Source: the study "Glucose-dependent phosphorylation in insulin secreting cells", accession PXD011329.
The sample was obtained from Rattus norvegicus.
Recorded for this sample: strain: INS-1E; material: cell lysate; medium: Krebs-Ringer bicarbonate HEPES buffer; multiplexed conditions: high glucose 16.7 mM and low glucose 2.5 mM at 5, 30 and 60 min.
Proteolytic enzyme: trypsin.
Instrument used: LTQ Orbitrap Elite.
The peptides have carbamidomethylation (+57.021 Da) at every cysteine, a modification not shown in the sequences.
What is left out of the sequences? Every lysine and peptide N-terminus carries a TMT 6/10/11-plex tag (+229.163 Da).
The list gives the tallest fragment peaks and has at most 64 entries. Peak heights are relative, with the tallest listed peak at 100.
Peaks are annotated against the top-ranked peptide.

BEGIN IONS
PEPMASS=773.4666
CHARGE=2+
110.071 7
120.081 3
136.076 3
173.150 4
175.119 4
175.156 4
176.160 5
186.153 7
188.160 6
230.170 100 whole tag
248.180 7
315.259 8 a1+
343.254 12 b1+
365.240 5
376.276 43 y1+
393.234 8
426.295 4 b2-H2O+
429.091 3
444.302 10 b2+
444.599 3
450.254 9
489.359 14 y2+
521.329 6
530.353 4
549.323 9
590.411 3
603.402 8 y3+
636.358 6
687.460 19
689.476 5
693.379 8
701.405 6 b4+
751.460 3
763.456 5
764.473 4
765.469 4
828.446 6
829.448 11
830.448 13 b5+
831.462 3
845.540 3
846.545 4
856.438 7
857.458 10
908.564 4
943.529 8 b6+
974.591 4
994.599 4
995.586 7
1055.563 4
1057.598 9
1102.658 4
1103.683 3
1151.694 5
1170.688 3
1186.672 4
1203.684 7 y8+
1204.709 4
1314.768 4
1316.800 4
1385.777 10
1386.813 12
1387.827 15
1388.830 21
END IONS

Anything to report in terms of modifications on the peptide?
The answer is no.

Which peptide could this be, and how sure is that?
LTQEEINLK
Certainty: confident

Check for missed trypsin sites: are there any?
Zero.